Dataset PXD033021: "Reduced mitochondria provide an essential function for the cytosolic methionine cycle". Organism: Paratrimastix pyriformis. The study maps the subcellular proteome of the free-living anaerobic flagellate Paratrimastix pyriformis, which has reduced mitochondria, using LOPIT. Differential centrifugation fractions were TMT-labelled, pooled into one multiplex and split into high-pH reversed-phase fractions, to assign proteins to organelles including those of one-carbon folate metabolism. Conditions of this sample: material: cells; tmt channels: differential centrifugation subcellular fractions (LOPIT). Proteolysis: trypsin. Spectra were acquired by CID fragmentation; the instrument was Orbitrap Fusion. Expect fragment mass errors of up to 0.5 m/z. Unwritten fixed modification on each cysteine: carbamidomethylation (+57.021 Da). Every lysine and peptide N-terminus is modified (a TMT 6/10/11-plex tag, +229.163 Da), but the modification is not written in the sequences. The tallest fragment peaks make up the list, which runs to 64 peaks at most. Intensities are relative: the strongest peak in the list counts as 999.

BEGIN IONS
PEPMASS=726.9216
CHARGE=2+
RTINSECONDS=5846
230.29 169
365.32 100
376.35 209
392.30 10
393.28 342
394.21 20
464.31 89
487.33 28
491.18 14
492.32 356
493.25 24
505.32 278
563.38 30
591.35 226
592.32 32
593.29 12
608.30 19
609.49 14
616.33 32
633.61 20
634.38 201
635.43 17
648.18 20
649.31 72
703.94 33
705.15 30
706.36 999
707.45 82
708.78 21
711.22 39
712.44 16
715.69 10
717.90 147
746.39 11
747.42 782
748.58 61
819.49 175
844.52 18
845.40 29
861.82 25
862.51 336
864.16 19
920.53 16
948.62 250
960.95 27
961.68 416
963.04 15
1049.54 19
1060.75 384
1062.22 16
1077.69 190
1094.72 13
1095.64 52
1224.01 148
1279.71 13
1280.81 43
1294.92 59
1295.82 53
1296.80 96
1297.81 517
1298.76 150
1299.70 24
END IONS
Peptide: YVVDIEEK
Match confidence: 0.99
Other contenders: none close
Modified residues: only the fixed ones | Precursor error: +0.6 ppm | Intensity explained: 76% | Bond coverage: 7 of 7 | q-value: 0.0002 | Protein: 26S proteasome regulatory subunit 8 (PAPYR_6865, A0ABQ8UED2) | Location: 76-83 | Neutral mass: 1451.829 Da | Order not fixed by the main ion series: none
Ions assigned: a(1)+ = 365.32; y(1)+ = 376.35; b(1)+ = 393.28; b(1)+ isotope = 394.21; a(2)+ = 464.31; y(2)-H2O+ = 487.33; b(2)+ = 492.32; b(2)+ isotope = 493.25; y(2)+ = 505.32; a(3)+ = 563.38; b(3)+ = 591.35; b(3)+ isotope = 592.32; y(3)-H2O+ = 616.33; y(3)+ = 634.38; y(3)+ isotope = 635.43; b(4)+ = 706.36; b(4)+ isotope = 707.45; precursor-H2O++ = 717.90; y(4)+ = 747.42; y(4)+ isotope = 748.58; b(5)+ = 819.49; y(5)-H2O+ = 844.52; y(5)-NH3+ = 845.40; y(5)+ = 862.51; b(6)+ = 948.62; y(6)+ = 961.68; y(7)+ = 1060.75; b(7)+ = 1077.69